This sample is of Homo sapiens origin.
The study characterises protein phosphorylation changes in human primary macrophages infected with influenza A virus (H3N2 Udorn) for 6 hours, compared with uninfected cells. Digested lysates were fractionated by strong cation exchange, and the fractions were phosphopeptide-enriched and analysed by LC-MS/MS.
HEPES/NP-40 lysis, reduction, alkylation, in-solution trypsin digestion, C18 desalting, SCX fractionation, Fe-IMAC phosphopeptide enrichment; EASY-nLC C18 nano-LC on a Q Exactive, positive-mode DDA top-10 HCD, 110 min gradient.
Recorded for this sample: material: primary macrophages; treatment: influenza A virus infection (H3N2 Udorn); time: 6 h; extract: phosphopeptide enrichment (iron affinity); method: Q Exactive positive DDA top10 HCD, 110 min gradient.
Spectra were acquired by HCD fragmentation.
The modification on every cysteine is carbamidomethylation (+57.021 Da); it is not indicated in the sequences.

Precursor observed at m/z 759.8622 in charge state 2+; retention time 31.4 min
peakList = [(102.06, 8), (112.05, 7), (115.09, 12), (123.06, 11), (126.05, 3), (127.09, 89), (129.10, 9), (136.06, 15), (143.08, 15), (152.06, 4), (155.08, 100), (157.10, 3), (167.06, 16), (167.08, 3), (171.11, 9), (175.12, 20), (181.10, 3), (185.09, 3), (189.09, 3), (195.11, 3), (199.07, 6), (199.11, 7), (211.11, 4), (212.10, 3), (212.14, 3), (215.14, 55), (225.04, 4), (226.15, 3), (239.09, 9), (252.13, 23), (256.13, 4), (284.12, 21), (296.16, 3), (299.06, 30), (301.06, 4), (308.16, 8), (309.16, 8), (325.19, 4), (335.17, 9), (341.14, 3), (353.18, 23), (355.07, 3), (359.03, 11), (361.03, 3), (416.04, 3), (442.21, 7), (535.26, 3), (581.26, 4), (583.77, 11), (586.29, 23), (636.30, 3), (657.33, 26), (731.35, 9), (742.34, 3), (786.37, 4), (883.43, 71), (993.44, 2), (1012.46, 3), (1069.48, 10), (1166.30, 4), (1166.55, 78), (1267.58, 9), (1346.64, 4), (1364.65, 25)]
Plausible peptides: {"GPPTPGEPEAPAQDR": 0.99}
Mods: none
Molecular formula: C64H99N19O24
Calculated monoisotopic mass: 1517.7110 Da
Precursor mass error: -0.8 ppm
Share of listed intensity explained: 69%
Bond coverage: 11 of 14
Protein match: Zinc finger protein 385A (ZNF385A, Q96PM9)
Taxon: Homo sapiens
Ions assigned:
102.06	imm E
127.09	a2+
155.08	b2+
171.11	PT-CO internal
175.12	y1+
181.10	PT-H2O internal
195.11	PP internal
199.11	PT internal
252.13	b3+
256.13	TPG internal
284.12	PGE internal
296.16	PPT internal
325.19	a4+
335.17	b4-H2O+
353.18	b4+
442.21	y8++
535.26	y10++
581.26	PGEPEA internal
583.77	y11++
586.29	y5+
636.30	b7+
657.33	y6+
731.35	y14++
786.37	y7+
883.43	y8+
1012.46	y9+
1069.48	y10+
1166.55	y11+
1267.58	y12+
1346.64	y13-H2O+
1364.65	y13+